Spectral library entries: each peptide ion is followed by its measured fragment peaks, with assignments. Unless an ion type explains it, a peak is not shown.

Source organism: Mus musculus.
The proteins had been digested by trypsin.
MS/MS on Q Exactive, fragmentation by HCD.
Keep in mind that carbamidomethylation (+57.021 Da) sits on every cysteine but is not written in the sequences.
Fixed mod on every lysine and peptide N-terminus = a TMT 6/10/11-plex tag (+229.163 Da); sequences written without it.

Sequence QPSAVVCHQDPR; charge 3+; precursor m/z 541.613
110.071/30 "immonium H"
112.087/3 "immonium R-NH3"
133.043/7 "immonium C(cam)"
157.108/1 "y1-H2O"
158.092/3 "y1-NH3"
175.119/30 "y1"
230.170/12 "intact tag"
254.161/4 "y2-H2O"
255.145/6 "y2-NH3"
256.129/2 "int. PSA"
266.124/2 "int. HQ"
270.102/1 "int. CH-CO"
272.171/100 "y2"
298.096/7 "int. CH"
330.233/5 "a1"
355.197/2 "int. PSAV"
358.228/19 "b1"
381.151/7 "int. HQD"
426.155/2 "int. CHQ"
524.301/2 "b3-H2O"
585.354/4 "a4"
613.350/22 "b4"
618.822/1 "b9 2+"
652.314/2 "y5"
676.334/3 "b10 2+"
684.422/4 "a5"
712.418/19 "b5"
783.492/1 "a6"
811.486/9 "b6"
812.346/3 "y6"
911.411/2 "y7"
943.521/3 "a7"
971.517/6 "b7"
Reliability: 99%

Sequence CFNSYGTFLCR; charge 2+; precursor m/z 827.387
112.087/10 "immonium R-NH3"
120.081/54 "immonium F"
133.043/16 "immonium C(cam)"
136.076/25 "immonium Y"
158.092/13 "y1-NH3"
175.119/64 "y1"
230.170/100 "intact tag"
274.122/7 "int. LC"
318.123/29 "y2-NH3"
335.150/7 "y2"
362.205/35 "a1"
390.200/38 "b1"
431.207/8 "y3-NH3"
509.274/8 "a2"
537.268/8 "b2"
651.311/17 "b3"
710.347/6 "a4"
738.344/18 "b4"
753.370/7 "y6"
873.409/5 "a5"
874.412/6 "a5 isotope"
901.408/8 "b5"
958.426/7 "b6"
1059.472/11 "b7"
Reliability: 99%

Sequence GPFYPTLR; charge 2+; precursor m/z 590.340
112.087/6 "immonium R-NH3"
120.081/8 "immonium F"
136.076/18 "immonium Y"
158.092/10 "y1-NH3"
175.119/43 "y1"
230.170/100 "intact tag"
259.197/5 "a1"
271.176/6 "y2-NH3"
287.191/10 "b1"
288.203/3 "y2"
469.276/8 "y4-NH3"
486.303/5 "y4"
503.318/7 "a3"
531.313/18 "b3"
666.380/15 "a4"
694.375/22 "b4"
892.476/5 "b6"
893.488/5 "y7"
Reliability: 95%

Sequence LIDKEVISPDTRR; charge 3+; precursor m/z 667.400
112.087/11 "immonium R-NH3"
157.108/5 "y1-H2O"
158.092/5 "y1-NH3"
175.119/100 "y1"
216.637/4 "y3 2+"
230.170/42 "intact tag"
258.155/5 "int. TR"
315.259/8 "a1"
343.254/15 "b1"
414.257/4 "y3-H2O"
415.240/8 "y3-NH3"
432.267/17 "y3"
456.338/6 "b2"
464.814/4 "b4 2+"
487.308/6 "int. KE"
529.336/24 "b5 2+"
571.364/26 "b3"
578.870/22 "b6 2+"
635.413/15 "b7 2+"
661.396/12 "prec-H2O 3+"
661.729/16 "prec-NH3 3+"
669.923/4 "b8-H2O 2+"
678.927/11 "b8 2+"
706.906/3 "y10-NH3 2+"
715.418/6 "y10 2+"
784.967/28 "b10 2+"
1057.662/3 "b5"
1156.731/4 "b6"
1269.814/3 "b7"
Reliability: 99%

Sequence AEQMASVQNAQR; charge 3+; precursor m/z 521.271
101.071/15 "immonium Q"
102.055/6 "immonium E"
104.053/49 "immonium M"
112.087/7 "immonium R-NH3"
158.092/10 "y1-NH3"
175.119/37 "y1"
230.170/35 "intact tag"
243.109/4 "int. QN"
273.212/5 "a1"
286.151/10 "y2-NH3"
301.207/13 "b1"
303.177/6 "y2"
314.145/7 "int. QNA"
374.214/12 "y3"
402.255/22 "a2"
430.249/34 "b2"
471.230/7 "y4-NH3"
488.257/25 "y4"
530.313/16 "a3"
558.308/100 "b3"
599.289/14 "y5-NH3"
616.315/38 "y5"
661.353/11 "a4"
689.348/38 "b4"
715.384/12 "y6"
760.386/15 "b5"
802.416/34 "y7"
829.406/23 "b6-H2O"
847.415/10 "b6"
873.453/12 "y8"
Reliability: 99%